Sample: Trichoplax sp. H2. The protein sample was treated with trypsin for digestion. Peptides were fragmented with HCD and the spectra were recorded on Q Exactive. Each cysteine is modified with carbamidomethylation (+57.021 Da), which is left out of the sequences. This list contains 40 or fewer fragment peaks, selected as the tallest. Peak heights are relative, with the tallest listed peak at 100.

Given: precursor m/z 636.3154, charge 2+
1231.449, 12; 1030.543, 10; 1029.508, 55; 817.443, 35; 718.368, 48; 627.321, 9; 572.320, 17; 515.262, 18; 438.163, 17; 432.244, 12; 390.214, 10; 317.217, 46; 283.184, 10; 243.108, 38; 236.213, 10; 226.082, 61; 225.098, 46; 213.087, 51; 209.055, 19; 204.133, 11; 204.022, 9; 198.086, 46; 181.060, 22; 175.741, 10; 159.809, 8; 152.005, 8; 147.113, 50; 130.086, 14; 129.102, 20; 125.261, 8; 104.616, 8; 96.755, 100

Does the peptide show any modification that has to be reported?
Yes, namely deamidation on N10.

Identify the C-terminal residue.
Lysine (K).

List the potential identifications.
{"QNPDVGTGAN[Deamidated]AVK": "99%"}

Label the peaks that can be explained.
y1-H2O+ 129.102 | y1-NH3+ 130.086 | y1+ 147.113 | internal PD 213.087 | b2-H2O+ 225.098 | b2-NH3+ 226.082 | b2+ 243.108 | y3+ 317.217 | y4+ 432.244 | b4-NH3+ 438.163 | y11++ 515.262 | y8+ 718.368 | y9+ 817.443 | y11+ 1029.508

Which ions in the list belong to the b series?
b2.